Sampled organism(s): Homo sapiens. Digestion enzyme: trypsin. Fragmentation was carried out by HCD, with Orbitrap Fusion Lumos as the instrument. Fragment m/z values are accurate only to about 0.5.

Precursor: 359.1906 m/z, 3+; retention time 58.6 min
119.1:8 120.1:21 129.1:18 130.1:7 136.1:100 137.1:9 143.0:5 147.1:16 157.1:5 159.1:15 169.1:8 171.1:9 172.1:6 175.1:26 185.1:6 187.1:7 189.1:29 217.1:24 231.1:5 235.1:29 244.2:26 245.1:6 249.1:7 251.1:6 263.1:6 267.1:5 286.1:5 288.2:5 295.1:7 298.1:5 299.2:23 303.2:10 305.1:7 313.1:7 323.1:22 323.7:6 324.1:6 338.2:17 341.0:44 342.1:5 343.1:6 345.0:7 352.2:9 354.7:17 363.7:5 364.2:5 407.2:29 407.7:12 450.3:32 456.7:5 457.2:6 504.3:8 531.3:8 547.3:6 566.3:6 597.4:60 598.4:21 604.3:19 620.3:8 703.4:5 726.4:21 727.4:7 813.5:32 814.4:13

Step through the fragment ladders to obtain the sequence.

The 3+ precursor ion, m/z 359.1906, has neutral mass 1074.550 Da.

y ions in order from the C-terminus, measured from water plus a proton (19.018):
y1 175.1: +156.1 = R
y2 303.2: +128.1 = K/Q
y3 450.3: +147.1 = F
y4 597.4: +147.1 = F
y5 726.4: +129.0 = E
y6 813.5: +87.1 = S
Step from the final y ion to the whole peptide (MH+): 262.1 = a gap that fits D + F, or D + M(+15.99), or M + M, or V + Y (order open)

These singly charged ions give only part of the sequence: [gap 262.1]SEFF(K/Q)R.

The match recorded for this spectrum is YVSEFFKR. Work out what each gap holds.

Gap 262.1 -> YV (262.132)
Whole peptide: calculated 1074.550 Da, measured 1074.550.

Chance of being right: 0.99
Peak labels: 120.1 is imm. F, 136.1 is imm. Y, 175.1 is y1, 235.1 is a2, 263.1 is b2, 299.2 is y4^2+, 303.2 is y2, 354.7 is y5-H2O^2+, 363.7 is y5^2+, 407.2 is y6^2+, 450.3 is y3, 456.7 is y7^2+, 597.4 is y4, 598.4 is y4 iso1, 726.4 is y5, 727.4 is y5 iso1, 813.5 is y6, 814.4 is y6 iso1